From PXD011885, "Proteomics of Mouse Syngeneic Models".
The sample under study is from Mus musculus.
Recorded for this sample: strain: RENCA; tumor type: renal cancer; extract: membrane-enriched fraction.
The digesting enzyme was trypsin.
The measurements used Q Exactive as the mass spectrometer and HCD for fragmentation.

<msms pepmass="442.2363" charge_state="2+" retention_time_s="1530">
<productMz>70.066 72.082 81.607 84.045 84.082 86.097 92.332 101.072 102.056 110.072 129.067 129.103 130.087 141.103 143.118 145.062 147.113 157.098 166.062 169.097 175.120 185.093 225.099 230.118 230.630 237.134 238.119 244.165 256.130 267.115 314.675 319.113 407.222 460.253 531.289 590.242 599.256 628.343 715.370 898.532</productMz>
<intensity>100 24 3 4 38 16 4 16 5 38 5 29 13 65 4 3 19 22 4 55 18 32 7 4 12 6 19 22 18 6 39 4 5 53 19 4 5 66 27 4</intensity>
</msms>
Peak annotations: 70.07 imm. P, 141.10 a(2), 157.10 internal PS-CO, 169.10 b(2), 175.12 y(1), 185.09 internal PS, 230.63 y(4)^2, 238.12 b(3)-H2O, 256.13 b(3), 314.68 y(6)^2, 460.25 y(4), 531.29 y(5), 628.34 y(6), 715.37 y(7)
Proposed sequence: APSPAPSTR 99%
Mods: none | Elemental formula: C37H62N12O13 | Calculated monoisotopic mass: 882.4559 Da | Precursor error: +2.4 ppm | Bond coverage: 5 of 8